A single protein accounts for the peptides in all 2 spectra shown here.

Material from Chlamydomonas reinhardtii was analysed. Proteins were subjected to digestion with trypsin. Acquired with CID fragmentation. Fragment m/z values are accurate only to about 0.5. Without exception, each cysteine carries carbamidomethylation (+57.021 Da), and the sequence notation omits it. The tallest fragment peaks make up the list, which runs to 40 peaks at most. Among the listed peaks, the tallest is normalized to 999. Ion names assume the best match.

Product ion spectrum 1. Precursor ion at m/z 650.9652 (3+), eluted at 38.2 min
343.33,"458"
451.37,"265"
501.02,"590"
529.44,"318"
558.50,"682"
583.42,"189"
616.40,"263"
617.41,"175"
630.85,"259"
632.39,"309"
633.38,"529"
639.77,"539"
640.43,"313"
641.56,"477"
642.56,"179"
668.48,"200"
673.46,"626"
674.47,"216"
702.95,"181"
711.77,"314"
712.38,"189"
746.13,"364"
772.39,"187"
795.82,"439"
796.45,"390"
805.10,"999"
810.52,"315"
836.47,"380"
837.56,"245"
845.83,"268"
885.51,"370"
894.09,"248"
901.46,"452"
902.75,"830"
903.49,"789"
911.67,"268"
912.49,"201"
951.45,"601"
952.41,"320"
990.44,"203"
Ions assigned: y3 +PVK at 343.33 | y4 +W at 529.44 | y5 +S at 616.40 | y6 +G at 673.46 | y7 +Y at 836.47 | y8 +D at 951.45 | b8 at 772.39 | b9 +E at 901.46 | b9 2+ at 451.37 | b10 2+ +V at 501.02 | b11 2+ +D at 558.50 | b12 2+ +Y at 639.77 | b13 2+ +G at 668.48 | b14 2+ +S at 711.77 | b15 2+ +W at 805.10 | b12-H2O 2+ at 630.85 | b14-H2O 2+ at 702.95 | b17-H2O 2+ at 894.09 | y6 M+1 at 674.47 | y7 M+1 at 837.56 | y8 M+1 at 952.41
Peptide candidates:
1) REAGGDGEEVDYGSWPVK 99%

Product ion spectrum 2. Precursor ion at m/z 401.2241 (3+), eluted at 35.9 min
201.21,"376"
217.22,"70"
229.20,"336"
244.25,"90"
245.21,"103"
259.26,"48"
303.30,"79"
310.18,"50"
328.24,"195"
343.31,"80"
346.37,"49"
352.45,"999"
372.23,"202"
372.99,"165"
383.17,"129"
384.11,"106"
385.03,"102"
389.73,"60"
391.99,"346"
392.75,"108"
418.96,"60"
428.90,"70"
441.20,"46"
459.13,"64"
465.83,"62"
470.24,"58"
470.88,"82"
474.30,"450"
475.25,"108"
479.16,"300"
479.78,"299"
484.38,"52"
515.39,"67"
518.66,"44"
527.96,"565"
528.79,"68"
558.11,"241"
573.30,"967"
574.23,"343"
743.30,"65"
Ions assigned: y2 +KR at 303.30 | y4 2+ +VD at 259.26 | y6 +PE at 743.30 | y6 2+ at 372.23 | y7 2+ +L at 428.90 | y8 2+ +T at 479.16 | y9 2+ +P at 527.96 | y9 3+ at 352.45 | b2 +FP at 245.21 | b4 +TL at 459.13 | b6 2+ +PE at 343.31 | b3-H2O at 328.24 | a2 at 217.22
Peptide candidates:
1) FPTLPEVDKR 99%

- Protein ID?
  OCRE domain-containing protein (CHLRE_04g221350v5, A0A2K3DUA0).

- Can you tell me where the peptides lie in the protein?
  FPTLPEVDKR (3-12), REAGGDGEEVDYGSWPVK (427-444).

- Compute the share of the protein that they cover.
  Coverage = 28/556 residues = 5%.